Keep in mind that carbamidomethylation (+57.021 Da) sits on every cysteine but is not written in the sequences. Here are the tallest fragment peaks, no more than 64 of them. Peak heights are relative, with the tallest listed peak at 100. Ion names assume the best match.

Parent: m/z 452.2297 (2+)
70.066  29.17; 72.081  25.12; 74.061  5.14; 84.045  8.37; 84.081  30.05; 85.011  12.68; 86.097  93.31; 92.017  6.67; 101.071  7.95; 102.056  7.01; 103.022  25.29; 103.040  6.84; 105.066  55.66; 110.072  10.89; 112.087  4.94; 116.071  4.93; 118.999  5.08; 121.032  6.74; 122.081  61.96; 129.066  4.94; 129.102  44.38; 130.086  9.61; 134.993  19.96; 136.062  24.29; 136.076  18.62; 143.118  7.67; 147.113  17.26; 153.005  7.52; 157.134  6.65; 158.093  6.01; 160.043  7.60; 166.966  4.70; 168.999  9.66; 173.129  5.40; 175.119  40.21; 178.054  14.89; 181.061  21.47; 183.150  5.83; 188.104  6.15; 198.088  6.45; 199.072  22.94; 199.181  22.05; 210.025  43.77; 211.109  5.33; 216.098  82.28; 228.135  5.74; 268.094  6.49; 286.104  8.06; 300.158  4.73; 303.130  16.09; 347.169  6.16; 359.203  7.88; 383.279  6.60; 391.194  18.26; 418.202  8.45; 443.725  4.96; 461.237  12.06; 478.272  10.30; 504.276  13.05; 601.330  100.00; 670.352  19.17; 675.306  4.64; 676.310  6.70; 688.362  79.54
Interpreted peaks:
- 601.33: y5
- 86.10: Imm-L/I
- 216.10: b2
- 688.36: y6
- 175.12: y1
- 70.07: Imm-P
- 199.07: b2-NH3
- 670.35: y6-H2O
- 391.19: y3
- 303.13: b3
- 504.28: y4
- 84.05: Imm-E-H2O
- 286.10: b3-NH3
- 101.07: Imm-Q
- 102.06: Imm-E
- 198.09: b2-H2O
- 188.10: a2
- 158.09: y1-NH3
- 112.09: Imm-R-NH3
Proposed peptide: SQSPISER, very strong
Formula: C36H62N12O15
Calculated monoisotopic mass: 902.4458 Da
Mass error: -1.0 ppm
Bond coverage: 5 of 7
From protein: mRNA-capping enzyme subunit beta (CET1, O13297)
Position in protein: 447-454
Protein's organism: Saccharomyces cerevisiae
Precursor neutral mass: 902.445 Da
Order not fixed by the main ion series: S1-Q2, S6-E7

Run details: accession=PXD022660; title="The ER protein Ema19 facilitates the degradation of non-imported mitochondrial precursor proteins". The study's record names Chlamydomonas reinhardtii and Saccharomyces cerevisiae. Experimental condition: material: cell lysate; medium: full medium with 2% glucose; extract: GFP-Trap co-immunoprecipitation, on-bead tryptic digest. The proteins underwent trypsin digestion. Source instrument: Q Exactive HF. Fragment peaks have been charge-reduced to 1+ wherever their charge could be determined.